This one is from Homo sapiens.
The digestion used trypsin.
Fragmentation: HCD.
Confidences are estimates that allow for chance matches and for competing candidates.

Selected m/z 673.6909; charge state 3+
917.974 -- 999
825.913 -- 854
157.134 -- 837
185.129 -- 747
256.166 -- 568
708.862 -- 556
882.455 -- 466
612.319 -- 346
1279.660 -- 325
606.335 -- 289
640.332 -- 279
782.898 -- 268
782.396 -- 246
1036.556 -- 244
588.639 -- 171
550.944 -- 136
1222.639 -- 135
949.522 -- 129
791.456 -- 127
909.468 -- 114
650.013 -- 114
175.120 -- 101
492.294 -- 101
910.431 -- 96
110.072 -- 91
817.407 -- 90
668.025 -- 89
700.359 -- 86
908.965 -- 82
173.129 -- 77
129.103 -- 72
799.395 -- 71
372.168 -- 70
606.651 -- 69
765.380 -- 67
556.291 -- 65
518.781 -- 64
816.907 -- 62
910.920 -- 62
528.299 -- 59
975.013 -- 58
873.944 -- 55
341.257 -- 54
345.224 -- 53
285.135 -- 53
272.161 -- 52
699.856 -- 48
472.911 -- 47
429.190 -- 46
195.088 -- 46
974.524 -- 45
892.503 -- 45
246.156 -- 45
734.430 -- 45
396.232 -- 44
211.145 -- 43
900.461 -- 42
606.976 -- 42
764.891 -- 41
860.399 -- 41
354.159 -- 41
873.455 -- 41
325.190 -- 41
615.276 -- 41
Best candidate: ALALSFHGWSGTGKNFVAR
Confidence: high, 99%
Mods: none | Formula: C93H139N27O24 | Theoretical neutral mass: 2018.0486 Da | Species: Homo sapiens | Neutral mass: 2018.051 Da
Peaks accounted for: 110.072 = H immonium | 157.134 = a_2 | 175.120 = y_1 | 185.129 = b_2 | 195.088 = internal HG | 246.156 = y_2 | 256.166 = b_3 | 272.161 = internal ALS | 285.135 = internal FH | 345.224 = y_3 | 354.159 = internal SFH-H2O | 372.168 = internal SFH | 396.232 = y_7^2+ | 429.190 = internal SFHG | 492.294 = y_4 | 518.781 = y_10^2+ | 588.639 = y_16^3+ | 606.335 = y_5 | 612.319 = y_17^3+ | 640.332 = y_12^2+ | 650.013 = y_18^3+ | 699.856 = y_13-H2O^2+ | 708.862 = y_13^2+ | 734.430 = y_6 | 782.396 = y_14^2+ | 782.898 = y_14^2+ isotope | 791.456 = y_7 | 816.907 = y_15-H2O^2+ | 817.407 = y_15-NH3^2+ | 825.913 = y_15^2+ | 873.455 = y_16-H2O^2+ | 873.944 = y_16-NH3^2+ | 882.455 = y_16^2+ | 892.503 = y_8 | 908.965 = y_17-H2O^2+ | 909.468 = y_17-NH3^2+ | 917.974 = y_17^2+ | 949.522 = y_9 | 974.524 = y_18^2+ | 1036.556 = y_10 | 1222.639 = y_11 | 1279.660 = y_12